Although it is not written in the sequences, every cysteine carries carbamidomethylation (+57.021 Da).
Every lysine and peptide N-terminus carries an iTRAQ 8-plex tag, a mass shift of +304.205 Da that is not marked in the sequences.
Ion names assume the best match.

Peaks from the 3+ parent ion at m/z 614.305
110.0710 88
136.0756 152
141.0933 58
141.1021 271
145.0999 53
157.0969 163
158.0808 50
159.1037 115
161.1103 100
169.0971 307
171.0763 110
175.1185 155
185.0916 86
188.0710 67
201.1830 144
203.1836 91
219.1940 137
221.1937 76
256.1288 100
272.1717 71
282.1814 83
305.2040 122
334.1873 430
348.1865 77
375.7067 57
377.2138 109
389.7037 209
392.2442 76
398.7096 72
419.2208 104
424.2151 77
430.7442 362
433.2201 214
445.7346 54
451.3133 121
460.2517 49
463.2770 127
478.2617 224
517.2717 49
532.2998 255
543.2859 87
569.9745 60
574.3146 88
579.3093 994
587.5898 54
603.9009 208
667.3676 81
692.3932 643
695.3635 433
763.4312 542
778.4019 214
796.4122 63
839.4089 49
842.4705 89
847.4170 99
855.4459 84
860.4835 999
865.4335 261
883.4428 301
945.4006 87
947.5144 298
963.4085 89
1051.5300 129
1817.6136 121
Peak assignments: 860.4835: y8, 579.3093: y5, 692.3932: y6, 763.4312: y7, 695.3635: b4-H3PO4, 430.7442: y8^2, 169.0971: internal PA, 883.4428: b6-H3PO4, 947.5144: y9, 141.1021: internal PA-CO, 532.2998: b3-H3PO4, 478.2617: y4, 157.0969: internal SP-CO, 175.1185: y1, 136.0756: Y immonium, 1051.5300: b8-H3PO4, 463.2770: b2, 377.2138: y3, 256.1288: internal SPA, 842.4705: y8-H2O, 963.4085: b6-H2O, 185.0916: internal SP, 282.1814: internal PAI, 392.2442: b1, 796.4122: b5-H3PO4, 460.2517: y4-H2O
Possible peptides:
  SAS[+79.9663]YTSPAITTTTR (98%)
Modified residues: phosphorylation on S3
Elemental formula: C68[13C]7H126N20[15N]O30P
Intensity explained: 63%
Bonds covered: 10 of 13

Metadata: The sample originates from Phaeodactylum tricornutum. Experimental condition: material: cells; fraction: fraction 1. Mass spectrometer used: LTQ Orbitrap Velos.